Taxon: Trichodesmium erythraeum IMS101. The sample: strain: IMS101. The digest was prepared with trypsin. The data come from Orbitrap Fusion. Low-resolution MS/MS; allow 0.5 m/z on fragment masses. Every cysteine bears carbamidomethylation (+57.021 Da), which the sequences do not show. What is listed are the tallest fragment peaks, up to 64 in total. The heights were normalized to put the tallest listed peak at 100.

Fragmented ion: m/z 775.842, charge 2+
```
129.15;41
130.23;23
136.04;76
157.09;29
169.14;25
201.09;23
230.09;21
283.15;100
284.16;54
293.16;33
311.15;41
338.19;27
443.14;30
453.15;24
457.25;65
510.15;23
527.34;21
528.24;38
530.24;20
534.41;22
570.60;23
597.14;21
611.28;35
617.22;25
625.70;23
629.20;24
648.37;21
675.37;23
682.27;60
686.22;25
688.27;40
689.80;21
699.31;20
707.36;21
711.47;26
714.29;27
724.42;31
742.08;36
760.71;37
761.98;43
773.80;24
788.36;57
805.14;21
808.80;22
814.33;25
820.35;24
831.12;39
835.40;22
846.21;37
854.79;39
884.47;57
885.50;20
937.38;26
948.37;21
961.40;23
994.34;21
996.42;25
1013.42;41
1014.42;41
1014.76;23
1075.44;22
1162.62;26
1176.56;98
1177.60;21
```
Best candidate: FYYECLM[+15.9949]APNAR - 0.99
Calculated monoisotopic mass: 1549.6694 Da; Matched intensity: 25%; Cleavages seen: 6 of 11; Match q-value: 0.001; Source protein: Flavin reductase-like, FMN-binding (Tery_0302, Q119P3); Location: 203-214; Protein's organism: Trichodesmium erythraeum; Measured neutral mass: 1549.669 Da; Order not fixed by the main ion series: F1-Y2, Y3-E4, P9-R12
Annotated peaks: 136.04 is imm Y; 157.09 is y1-H2O; 283.15 is a2; 293.16 is b2-H2O; 311.15 is b2; 338.19 is y6^2+; 457.25 is y4; 510.15 is y5-H2O; 528.24 is y5; 675.37 is y6; 788.36 is y7; 948.37 is y8